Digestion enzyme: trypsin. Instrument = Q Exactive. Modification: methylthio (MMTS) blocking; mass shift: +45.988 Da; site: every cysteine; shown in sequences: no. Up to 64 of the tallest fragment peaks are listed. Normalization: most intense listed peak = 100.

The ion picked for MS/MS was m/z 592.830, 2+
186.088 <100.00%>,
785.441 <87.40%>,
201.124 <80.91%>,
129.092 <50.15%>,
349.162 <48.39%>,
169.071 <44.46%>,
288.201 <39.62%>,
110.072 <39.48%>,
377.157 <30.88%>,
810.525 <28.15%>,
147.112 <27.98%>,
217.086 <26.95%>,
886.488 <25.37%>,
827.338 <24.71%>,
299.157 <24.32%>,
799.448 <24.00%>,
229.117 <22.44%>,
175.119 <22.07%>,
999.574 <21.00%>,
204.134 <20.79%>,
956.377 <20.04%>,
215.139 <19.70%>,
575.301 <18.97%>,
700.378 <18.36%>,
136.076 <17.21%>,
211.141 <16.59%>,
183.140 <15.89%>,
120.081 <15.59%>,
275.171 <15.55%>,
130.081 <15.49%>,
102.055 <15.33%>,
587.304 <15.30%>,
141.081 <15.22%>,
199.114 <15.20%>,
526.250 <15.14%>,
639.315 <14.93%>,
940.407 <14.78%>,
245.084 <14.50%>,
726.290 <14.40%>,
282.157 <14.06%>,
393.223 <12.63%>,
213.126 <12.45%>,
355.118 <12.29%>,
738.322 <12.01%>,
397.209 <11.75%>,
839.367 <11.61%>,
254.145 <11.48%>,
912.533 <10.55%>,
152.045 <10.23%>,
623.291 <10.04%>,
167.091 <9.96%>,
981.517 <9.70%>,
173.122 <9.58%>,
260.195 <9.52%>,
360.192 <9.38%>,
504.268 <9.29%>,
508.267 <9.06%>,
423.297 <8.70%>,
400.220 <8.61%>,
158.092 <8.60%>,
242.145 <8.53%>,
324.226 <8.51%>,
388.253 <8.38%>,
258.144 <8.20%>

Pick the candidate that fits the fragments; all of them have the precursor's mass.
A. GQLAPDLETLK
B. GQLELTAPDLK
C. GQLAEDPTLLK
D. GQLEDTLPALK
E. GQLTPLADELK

E
Matched b and y ions per candidate: 5 for A, 5 for B, 5 for C, 5 for D and 10 for E.

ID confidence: 99%
Identified fragments:
186.088 → b2
785.441 → y7
147.112 → y1
886.488 → y8
999.574 → y9
575.301 → y5
102.055 → immonium E
526.250 → PLADE internal
393.223 → y7++
397.209 → PLAD internal
260.195 → y2
504.268 → y4
400.220 → b4
158.092 → a2
Likely interfering peptide: DETTDDFWR (2+), giving y1 175.119, y3 508.267, y4 623.291, y5 738.322, y6 839.367